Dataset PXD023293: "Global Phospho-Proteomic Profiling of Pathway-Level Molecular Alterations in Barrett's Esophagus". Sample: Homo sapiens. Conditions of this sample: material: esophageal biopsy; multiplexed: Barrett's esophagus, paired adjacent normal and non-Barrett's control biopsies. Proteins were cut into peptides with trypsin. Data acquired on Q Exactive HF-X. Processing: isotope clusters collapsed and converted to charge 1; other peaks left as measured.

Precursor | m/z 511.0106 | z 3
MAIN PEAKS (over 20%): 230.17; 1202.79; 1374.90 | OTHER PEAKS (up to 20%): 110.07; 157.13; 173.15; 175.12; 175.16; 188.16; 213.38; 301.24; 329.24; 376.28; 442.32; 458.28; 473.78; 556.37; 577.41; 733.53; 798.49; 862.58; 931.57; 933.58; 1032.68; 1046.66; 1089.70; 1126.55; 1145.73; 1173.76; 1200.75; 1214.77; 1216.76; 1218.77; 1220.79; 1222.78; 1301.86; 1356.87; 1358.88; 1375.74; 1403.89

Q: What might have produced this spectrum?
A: (+229.16)-VIGGLEK(+229.16)K(+229.16) (prob. 99%)

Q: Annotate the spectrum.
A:
| m/z | ion |
|---|---|
| 230.17 | intact tag |
| 1202.79 | y7 |
| 1089.70 | y6 |
| 329.24 | b1 |
| 301.24 | a1 |
| 376.28 | y1 |
| 733.53 | y2 |
| 442.32 | b2 |
| 1032.68 | y5 |
| 798.49 | b6 |
| 556.37 | b4 |
| 862.58 | y3 |

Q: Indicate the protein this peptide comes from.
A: Mitochondrial inner membrane m-AAA protease component AFG3L2 (AFG3L2, Q9Y4W6), residues 552 to 559.